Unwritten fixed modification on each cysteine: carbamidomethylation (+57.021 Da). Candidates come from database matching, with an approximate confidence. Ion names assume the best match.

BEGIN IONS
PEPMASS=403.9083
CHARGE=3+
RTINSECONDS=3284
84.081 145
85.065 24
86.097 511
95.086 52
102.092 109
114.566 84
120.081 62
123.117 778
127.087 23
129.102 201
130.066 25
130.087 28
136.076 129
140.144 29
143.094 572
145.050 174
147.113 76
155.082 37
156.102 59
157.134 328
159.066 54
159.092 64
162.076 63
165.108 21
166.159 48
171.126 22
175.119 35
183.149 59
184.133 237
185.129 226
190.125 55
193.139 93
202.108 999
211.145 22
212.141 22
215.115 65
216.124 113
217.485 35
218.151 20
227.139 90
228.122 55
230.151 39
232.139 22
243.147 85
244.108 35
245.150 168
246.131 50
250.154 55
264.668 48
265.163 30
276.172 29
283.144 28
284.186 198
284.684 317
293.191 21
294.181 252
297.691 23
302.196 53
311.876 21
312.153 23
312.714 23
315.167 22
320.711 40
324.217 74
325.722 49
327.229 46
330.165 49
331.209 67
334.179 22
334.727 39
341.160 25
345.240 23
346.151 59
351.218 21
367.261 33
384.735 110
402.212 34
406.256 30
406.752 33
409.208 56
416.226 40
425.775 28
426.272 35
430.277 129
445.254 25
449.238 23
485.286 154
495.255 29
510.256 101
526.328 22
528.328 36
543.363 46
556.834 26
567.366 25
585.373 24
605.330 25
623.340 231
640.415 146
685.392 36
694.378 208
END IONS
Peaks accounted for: immonium K-NH3 84.081, immonium L/I 86.097, a2 127.087, b2 155.082, immonium W 159.092, y1 175.119, y2-NH3 215.115, y2 232.139, y6++ 320.711, y3 331.209, b6++ 334.179, b3 341.160, y8-H2O++ 426.272, y4 430.277, y9++ 528.328, y5 543.363, y10++ 556.834, y6 640.415
Candidates:
- PGWTKPIVVGR	probable
Mods: none; Formula: C57H92N16O13; Calculated monoisotopic mass: 1208.7030 Da; Share of listed intensity explained: 15%; Backbone bonds with an ion: 9 of 10; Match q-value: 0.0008; Protein match: Isocitrate dehydrogenase [NADP] (Esi_0048_0101, D7G2Q2); Location: 164-174; Taxon: Ectocarpus siliculosus; Termini: one end was not made by the enzyme

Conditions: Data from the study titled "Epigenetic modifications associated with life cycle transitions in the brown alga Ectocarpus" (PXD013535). The sample under study is from Ectocarpus siliculosus. Recorded for this sample: strain: Ec32; material: histones from isolated nuclei; extract: acid-extracted histones, SDS-PAGE gel band, protease digest. enzyme=trypsin. Which instrument and fragmentation? Q Exactive HF-X and HCD.